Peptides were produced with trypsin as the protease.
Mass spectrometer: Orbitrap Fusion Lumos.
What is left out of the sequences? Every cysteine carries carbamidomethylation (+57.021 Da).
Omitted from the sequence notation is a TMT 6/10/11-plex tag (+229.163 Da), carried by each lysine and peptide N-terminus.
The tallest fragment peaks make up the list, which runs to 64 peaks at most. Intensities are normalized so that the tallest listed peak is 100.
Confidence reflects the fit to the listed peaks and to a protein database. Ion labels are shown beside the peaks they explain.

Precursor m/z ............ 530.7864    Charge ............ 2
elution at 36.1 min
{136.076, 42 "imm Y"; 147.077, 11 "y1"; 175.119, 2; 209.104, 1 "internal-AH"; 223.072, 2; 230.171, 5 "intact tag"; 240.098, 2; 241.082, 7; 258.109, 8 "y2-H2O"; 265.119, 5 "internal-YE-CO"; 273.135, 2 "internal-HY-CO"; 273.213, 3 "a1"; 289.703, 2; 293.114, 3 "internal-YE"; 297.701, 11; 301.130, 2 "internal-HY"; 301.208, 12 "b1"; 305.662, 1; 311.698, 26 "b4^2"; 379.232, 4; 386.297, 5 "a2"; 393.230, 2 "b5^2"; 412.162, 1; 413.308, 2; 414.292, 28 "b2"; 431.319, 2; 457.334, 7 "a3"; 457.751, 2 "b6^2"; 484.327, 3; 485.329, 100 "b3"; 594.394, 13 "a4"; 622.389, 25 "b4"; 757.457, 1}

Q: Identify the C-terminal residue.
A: That is glutamine (Q).

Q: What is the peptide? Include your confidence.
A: AIAHYEQ
Chance of being right: 98%
Alternatives: none close

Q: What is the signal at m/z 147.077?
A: That peak, m/z 147.077, is y1: the last residue (Q), charge 1+.

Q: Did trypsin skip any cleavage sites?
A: Zero missed sites.